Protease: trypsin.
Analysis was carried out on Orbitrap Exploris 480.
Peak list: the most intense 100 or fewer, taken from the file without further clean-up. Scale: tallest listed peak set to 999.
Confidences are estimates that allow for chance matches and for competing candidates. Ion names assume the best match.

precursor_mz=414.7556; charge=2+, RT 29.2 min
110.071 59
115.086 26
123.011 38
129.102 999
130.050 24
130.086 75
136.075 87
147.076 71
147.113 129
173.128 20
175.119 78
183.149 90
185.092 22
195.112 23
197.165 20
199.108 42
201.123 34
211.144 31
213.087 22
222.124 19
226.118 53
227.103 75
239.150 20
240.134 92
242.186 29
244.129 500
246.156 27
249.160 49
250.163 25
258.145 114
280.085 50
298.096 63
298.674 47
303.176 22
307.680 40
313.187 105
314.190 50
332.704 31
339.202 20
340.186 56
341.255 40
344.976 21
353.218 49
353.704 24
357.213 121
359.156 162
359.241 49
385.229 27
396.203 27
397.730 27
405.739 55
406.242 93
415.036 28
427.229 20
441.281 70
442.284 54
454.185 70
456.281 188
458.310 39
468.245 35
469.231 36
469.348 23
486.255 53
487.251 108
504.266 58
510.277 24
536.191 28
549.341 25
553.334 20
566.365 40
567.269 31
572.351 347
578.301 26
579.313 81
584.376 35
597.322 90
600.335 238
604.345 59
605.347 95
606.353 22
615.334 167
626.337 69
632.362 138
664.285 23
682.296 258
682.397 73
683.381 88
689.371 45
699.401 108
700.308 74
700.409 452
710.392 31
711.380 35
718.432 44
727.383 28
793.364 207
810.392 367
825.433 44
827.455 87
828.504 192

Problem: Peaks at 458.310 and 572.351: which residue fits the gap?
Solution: Taking the difference yields 114.041, in agreement with asparagine (N), residue mass 114.043.

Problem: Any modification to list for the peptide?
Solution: No.

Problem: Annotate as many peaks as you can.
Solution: y1 +R 175.119 | y2 +A 246.156 | y3 +I 359.241 | y4 +V 458.310 | y5 +N 572.351 | y6 +Q 700.409 | y4-NH3 441.281 | y6-NH3 683.381 | b2-H2O 239.150 | b2-NH3 240.134 | precursor-NH3 2+ 406.242 | precursor 828.504

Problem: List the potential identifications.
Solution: KQNVIAR (near certain, 99%)

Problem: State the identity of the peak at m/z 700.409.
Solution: Ion: y6. m/z: 700.409. Corresponds to the last 6 residues (QNVIAR), charge 1+.

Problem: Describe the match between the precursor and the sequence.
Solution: theoretical_mz=414.7561; error=-1.3 ppm.